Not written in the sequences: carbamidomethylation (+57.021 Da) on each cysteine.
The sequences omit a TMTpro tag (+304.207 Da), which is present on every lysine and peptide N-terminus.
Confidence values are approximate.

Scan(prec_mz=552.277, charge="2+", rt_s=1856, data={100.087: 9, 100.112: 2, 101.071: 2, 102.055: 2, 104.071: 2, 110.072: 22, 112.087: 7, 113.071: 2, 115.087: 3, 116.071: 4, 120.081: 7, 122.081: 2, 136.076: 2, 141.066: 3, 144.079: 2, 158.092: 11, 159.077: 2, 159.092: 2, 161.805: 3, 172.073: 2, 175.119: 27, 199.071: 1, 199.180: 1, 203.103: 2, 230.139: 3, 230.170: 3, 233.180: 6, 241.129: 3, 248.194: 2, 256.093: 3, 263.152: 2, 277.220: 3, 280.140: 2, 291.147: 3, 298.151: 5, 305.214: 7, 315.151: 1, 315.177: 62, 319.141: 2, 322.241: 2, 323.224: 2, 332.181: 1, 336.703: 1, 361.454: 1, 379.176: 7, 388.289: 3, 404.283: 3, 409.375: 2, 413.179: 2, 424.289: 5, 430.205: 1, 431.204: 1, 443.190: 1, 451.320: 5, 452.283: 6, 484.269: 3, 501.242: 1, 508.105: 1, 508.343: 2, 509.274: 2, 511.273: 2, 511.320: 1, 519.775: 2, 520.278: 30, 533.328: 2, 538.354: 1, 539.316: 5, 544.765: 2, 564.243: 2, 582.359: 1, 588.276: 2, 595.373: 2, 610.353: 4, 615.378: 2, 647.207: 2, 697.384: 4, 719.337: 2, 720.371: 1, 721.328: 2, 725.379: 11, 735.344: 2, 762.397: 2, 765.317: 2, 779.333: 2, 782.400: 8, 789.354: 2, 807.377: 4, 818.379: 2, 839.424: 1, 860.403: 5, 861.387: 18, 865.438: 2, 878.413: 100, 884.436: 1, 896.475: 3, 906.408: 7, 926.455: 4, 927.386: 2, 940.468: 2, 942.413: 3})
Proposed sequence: FSADGM[Oxidation]R, probability 95%
Formula: C40[13C]7H75N11[15N]2O15S; Calculated monoisotopic mass: 1102.5402 Da; Backbone bonds with an ion: 6 of 6; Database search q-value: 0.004; Source protein: Leucine--tRNA ligase, cytoplasmic (LARS1, Q9P2J5)
Ion assignments: [(112.09, "imm. R-17"), (120.08, "imm. F"), (158.09, "y1-17"), (175.12, "y1"), (305.21, "tag ion"), (315.18, "y3-64"), (379.18, "y3"), (424.29, "a1"), (430.21, "y4-64"), (452.28, "b1"), (501.24, "y5-64"), (511.32, "a2"), (520.28, "p-64^2+"), (539.32, "b2"), (582.36, "a3"), (588.28, "y6-64"), (610.35, "b3"), (697.38, "a4"), (725.38, "b4"), (782.40, "b5"), (865.44, "b6-64")]

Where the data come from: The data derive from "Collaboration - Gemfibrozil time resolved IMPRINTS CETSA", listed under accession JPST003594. The specimen is from Homo sapiens. The sample: strain: PC3; fraction: 7. The peptides result from digestion with trypsin. Instrument = Q Exactive; fragmentation = HCD.